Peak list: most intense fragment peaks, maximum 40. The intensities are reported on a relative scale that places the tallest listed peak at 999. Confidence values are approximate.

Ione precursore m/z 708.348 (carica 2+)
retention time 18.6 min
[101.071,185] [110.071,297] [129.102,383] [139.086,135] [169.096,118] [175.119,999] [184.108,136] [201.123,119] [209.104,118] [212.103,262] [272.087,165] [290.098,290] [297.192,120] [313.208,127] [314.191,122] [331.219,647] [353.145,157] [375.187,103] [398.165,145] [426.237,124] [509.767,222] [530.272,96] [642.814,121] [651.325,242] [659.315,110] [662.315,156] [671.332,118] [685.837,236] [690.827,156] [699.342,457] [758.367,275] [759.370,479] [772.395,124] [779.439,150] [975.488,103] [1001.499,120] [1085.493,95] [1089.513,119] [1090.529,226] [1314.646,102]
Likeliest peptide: (cam)-GPGETQLETDRR
Probability correct: 0.40
Annotated peaks: imm. Q = 101.071, y1 = 175.119, a2 = 184.108, b2 = 212.103, y2-H2O = 313.208, y2-NH3 = 314.191, y2 = 331.219, b4 = 398.165, y8++ = 509.767, y4-NH3 = 530.272, y11-NH3++ = 642.814, y11++ = 651.325, y5-NH3 = 659.315, prec-H2O++ = 699.342, y6-NH3 = 772.395, y8-NH3 = 1001.499

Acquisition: In terms of species, the sample is from Escherichia coli. Proteolysis was carried out with trypsin. Fragmentation: HCD; instrument: Q Exactive.